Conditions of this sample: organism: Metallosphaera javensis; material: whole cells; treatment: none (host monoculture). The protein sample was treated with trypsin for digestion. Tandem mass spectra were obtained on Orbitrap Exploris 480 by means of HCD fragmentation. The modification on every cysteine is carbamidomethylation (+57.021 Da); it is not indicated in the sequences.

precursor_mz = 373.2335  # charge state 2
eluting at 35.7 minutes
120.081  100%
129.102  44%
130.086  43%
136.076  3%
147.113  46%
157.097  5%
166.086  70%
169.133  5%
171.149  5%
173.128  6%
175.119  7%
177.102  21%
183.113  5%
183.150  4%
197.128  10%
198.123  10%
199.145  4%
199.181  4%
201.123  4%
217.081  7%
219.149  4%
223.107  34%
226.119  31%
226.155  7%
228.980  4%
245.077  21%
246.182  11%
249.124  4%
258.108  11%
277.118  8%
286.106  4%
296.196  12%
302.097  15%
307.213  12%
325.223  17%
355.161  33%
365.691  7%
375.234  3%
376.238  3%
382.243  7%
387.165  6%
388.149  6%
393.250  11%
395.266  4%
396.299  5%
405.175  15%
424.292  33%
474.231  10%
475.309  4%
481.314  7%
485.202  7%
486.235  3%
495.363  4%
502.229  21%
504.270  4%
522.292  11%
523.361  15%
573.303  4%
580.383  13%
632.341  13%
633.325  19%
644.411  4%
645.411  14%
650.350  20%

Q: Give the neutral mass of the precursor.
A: The expression (m/z − 1.00728) × 2 evaluates to 744.452 Da.

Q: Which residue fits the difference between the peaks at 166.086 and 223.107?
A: The step is 57.021; glycine (G) has residue mass 57.021 and matches it.

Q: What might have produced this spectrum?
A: KPVVVGF
Certainty: 95%

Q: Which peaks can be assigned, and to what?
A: [(166.09, "y1"), (223.11, "y2"), (226.16, "b2"), (325.22, "b3"), (424.29, "b4"), (523.36, "b5"), (580.38, "b6"), (307.21, "b3-H2O"), (396.30, "a4"), (495.36, "a5"), (296.20, "int. PVV"), (395.27, "int. PVVV"), (120.08, "immonium F")]

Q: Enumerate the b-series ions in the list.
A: b2, b3, b4, b5 and b6.

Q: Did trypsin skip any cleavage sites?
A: The peptide contains none.

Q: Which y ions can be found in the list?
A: y1 and y2.